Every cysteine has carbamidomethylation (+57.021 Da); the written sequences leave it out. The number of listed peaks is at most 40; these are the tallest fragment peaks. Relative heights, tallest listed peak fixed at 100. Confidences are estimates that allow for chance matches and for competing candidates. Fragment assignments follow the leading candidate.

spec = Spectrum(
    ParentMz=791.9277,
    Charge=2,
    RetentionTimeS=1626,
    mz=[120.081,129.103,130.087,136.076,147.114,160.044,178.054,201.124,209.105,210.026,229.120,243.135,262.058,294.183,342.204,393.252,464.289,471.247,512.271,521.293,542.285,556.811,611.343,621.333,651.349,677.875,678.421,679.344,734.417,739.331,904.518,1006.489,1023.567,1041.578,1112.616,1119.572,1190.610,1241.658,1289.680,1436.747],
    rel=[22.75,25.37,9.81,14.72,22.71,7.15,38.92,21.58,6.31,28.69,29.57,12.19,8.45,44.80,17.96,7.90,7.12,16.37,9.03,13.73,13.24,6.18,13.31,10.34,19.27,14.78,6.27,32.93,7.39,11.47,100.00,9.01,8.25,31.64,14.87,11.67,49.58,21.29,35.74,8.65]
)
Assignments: 147.114 [y1 +K], 294.183 [y2 +F], 393.252 [y3 +V], 464.289 [y4 +A], 678.421 [y6 +TL], 904.518 [y8 +PE], 1041.578 [y9 +H], 521.293 [y9^2], 1112.616 [y10 +A], 556.811 [y10^2], 1241.658 [y11 +E], 621.333 [y11^2], 677.875 [y12^2 +I], 734.417 [y13^2 +L], 229.120 [b2 +DL], 342.204 [b3 +I], 471.247 [b4 +E], 542.285 [b5 +A], 679.344 [b6 +H], 1006.489 [b9 +PET], 1119.572 [b10 +L], 1190.610 [b11 +A], 1289.680 [b12 +V], 1436.747 [b13 +F], 129.103 [y1-H2O], 130.087 [y1-NH3], 1023.567 [y9-H2O], 201.124 [a2], 651.349 [a6], 209.105 [int AH], 243.135 [int IE], 512.271 [int PETLA], 611.343 [int PETLAV], 120.081 [imm(F)]
Top candidate: DLIEAHPETLAVFK
P(correct): 99%
Competing matches: nothing close
PTMs: none
Elemental formula: C73H115N17O22
Error: +0.4 ppm
Matched intensity: 86%
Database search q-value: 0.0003
Organism: Kuenenia stuttgartiensis
Order taken from the database: P7-E8

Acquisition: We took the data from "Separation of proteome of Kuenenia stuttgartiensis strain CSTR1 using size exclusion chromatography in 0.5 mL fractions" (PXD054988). The sample analysed here came from Candidatus Kuenenia stuttgartensis. Conditions of this sample: run type: fraction series; strain: CSTR1; material: cell extract; extract: size exclusion fraction F3 (0.5 mL); fraction: F3. Proteolytic enzyme: trypsin. Acquisition details: instrument Orbitrap Fusion, fragmentation HCD.